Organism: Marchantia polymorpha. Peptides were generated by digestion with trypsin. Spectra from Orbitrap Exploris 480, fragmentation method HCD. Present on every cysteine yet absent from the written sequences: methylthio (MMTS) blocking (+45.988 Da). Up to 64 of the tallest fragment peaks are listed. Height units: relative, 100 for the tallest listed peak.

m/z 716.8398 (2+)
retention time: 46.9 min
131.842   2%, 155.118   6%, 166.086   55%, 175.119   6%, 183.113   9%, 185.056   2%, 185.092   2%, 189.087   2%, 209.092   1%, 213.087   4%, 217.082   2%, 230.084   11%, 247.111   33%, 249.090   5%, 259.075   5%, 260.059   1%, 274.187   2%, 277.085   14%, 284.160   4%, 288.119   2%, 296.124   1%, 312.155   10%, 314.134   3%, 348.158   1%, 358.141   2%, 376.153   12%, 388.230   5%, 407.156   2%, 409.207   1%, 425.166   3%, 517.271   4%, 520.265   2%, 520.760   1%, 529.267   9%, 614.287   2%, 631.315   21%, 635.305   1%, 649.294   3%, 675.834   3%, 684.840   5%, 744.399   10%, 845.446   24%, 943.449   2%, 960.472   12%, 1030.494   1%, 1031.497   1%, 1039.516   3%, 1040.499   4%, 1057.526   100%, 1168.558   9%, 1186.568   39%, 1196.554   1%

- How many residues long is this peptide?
  Its length is 12 residues.

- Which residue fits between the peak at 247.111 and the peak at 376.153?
  The step is 129.042; glutamate (E) has residue mass 129.043 and matches it.

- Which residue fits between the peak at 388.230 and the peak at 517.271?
  A difference of 129.041 is observed; it matches glutamate (E), residue mass 129.043.

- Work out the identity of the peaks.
  y1: 175.12
y2: 274.19
y3: 388.23
y4: 517.27
y5: 631.32
y6: 744.40
y7: 845.45
y8: 960.47
y9: 1057.53
y9(2+): 529.27
y10: 1186.57
b2: 247.11
b3: 376.15
y5-NH3: 614.29
y8-NH3: 943.45
y9-H2O: 1039.52
y9-NH3: 1040.50
y9-H2O(2+): 520.27
y10-H2O: 1168.56
b2-CH4SO: 183.11
b3-CH4SO: 312.16
b3-H2O: 358.14
b4-CH4SO: 409.21
a3: 348.16
precursor-CH4SO(2+): 684.84
internal PD-CO: 185.09
internal DT-CO: 189.09
internal PD: 213.09
internal DT: 217.08
internal M[Oxidation]E-CO: 249.09
internal M[Oxidation]E-H2O: 259.08
internal M[Oxidation]E: 277.09
internal PDT-H2O: 296.12
internal PDT: 314.13

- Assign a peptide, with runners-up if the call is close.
  VM[Oxidation]EPDTINENVR (firm)

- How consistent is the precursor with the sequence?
  The deviation from the calculated m/z of 716.8405 is -0.9 ppm.

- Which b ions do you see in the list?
  b2 and b3.

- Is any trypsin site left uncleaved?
  None present.

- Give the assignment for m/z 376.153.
  m/z 376.153: b3, the first 3 residues (VME), charge 1+.